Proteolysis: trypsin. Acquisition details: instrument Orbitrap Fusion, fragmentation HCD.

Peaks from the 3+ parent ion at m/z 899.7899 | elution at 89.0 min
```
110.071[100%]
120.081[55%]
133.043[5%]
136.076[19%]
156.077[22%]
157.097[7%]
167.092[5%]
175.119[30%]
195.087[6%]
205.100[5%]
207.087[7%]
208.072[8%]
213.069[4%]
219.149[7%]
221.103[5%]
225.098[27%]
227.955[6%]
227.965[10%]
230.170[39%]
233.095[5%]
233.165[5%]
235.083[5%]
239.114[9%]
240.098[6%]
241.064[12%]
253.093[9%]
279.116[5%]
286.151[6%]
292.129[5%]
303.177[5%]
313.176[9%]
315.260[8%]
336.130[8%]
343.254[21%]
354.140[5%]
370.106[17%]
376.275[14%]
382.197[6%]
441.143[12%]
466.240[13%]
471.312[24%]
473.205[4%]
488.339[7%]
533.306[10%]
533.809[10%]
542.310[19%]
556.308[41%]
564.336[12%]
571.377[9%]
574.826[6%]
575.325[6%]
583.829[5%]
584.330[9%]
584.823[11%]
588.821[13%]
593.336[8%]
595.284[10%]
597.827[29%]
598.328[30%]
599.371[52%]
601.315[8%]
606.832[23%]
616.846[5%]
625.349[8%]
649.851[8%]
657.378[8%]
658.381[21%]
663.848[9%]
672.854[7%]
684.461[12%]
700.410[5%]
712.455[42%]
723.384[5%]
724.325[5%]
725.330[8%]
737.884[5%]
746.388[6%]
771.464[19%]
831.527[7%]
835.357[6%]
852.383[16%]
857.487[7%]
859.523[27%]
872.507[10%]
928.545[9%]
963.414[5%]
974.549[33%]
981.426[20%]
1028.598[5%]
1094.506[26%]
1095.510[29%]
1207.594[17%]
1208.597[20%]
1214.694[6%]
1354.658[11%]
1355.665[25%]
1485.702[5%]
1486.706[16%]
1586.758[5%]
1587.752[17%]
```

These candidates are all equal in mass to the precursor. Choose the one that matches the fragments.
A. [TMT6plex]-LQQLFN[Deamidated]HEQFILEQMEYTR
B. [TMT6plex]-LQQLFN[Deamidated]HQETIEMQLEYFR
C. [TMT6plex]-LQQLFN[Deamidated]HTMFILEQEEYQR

Select C ([TMT6plex]-LQQLFN[Deamidated]HTMFILEQEEYQR). b and y ion matches: 9 for A, 9 for B and 20 for C.

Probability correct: 99%
Assigned peaks:
110.071 Imm-H
120.081 Imm-F
136.076 Imm-Y
175.119 y1
205.100 int. TM-CO
221.103 int. HT-H2O
225.098 int. N[Deamidated]H-CO
230.170 whole tag
233.095 int. TM
239.114 int. HT
253.093 int. N[Deamidated]H
279.116 int. MF
286.151 y2-NH3
292.129 int. YQ
303.177 y2
315.260 a1
336.130 int. N[Deamidated]HT-H2O
343.254 b1
354.140 int. N[Deamidated]HT
466.240 y3
471.312 b2
556.308 b7^2+
571.377 a3
595.284 y4
597.827 b8-H2O^2+
598.328 b8-H2O^2+ isotope
599.371 b3
606.832 b8^2+
684.461 a4
712.455 b4
724.325 y5
831.527 a5
835.357 y6-NH3
852.383 y6
859.523 b5
963.414 y7-H2O
974.549 b6
981.426 y7
1094.506 y8
1095.510 y8 isotope
1207.594 y9
1208.597 y9 isotope
1354.658 y10
1485.702 y11
1586.758 y12